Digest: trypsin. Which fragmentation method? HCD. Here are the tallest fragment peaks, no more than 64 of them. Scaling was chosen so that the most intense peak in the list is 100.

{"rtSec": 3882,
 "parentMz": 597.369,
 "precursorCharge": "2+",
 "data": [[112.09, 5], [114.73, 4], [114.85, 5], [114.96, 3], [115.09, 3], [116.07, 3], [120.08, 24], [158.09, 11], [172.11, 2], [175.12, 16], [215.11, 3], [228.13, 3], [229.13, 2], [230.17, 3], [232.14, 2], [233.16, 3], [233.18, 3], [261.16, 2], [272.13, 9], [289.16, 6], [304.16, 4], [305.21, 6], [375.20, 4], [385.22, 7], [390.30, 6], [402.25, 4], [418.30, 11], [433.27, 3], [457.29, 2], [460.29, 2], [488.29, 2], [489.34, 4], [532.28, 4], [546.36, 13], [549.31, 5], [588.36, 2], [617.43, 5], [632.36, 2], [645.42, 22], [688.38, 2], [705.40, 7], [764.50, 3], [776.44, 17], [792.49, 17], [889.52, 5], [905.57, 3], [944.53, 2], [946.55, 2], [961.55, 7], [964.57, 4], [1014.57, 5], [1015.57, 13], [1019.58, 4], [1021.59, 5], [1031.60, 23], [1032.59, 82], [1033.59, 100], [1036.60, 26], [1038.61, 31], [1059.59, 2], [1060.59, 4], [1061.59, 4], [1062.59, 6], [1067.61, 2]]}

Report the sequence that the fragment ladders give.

The precursor at m/z 597.369 with charge 2+ has a neutral mass of 1192.723 Da.

y fragments, read from the C-terminus, starting with one water and one proton (19.018):
y1 175.12: +156.10 = R
y2 232.14: +57.02 = G
y3 289.16: +57.02 = G
y4 402.25: +113.09 = L/I
y5 549.31: +147.06 = F
y? 705.40: +156.09 = a gap that may be R, or G + V (this step gives no order)
y? 776.44: +71.04 = A
Between the last y ion and the whole peptide (MH+): 417.29 = L/I with the terminal +304.21

Take a proton (1.007) as the start and read the b series from the N-terminus:
b1 418.30: +417.29 = L/I with the terminal +304.21
b2 489.34: +71.04 = A
b3 546.36: +57.02 = G
b4 645.42: +99.06 = V
b5 792.49: +147.07 = F
b6 905.57: +113.08 = L/I
Step from the last b ion to MH+ less water: 270.15 = a gap that may be N + R (this step gives no order)

With a calculated mass of 1192.725 Da, [+304.2071]-LAGVFLGGR is the matched peptide. These steps cannot tell L from I.

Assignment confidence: secure, 99%
Labelled peaks: 175.12 y1 | 232.14 y2 | 289.16 y3 | 402.25 y4 | 549.31 y5 | 705.40 y7 | 776.44 y8 | 418.30 b1 | 489.34 b2 | 546.36 b3 | 645.42 b4 | 792.49 b5 | 905.57 b6 | 158.09 y1-NH3 | 215.11 y2-NH3 | 272.13 y3-NH3 | 385.22 y4-NH3 | 532.28 y5-NH3 | 688.38 y7-NH3 | 390.30 a1 | 617.43 a4 | 764.50 a5 | 588.36 precursor-H2O 2+ | 228.13 AGV internal | 304.16 GVF internal | 375.20 AGVF internal | 112.09 R-NH3 immonium | 120.08 F immonium | 305.21 cleaved tag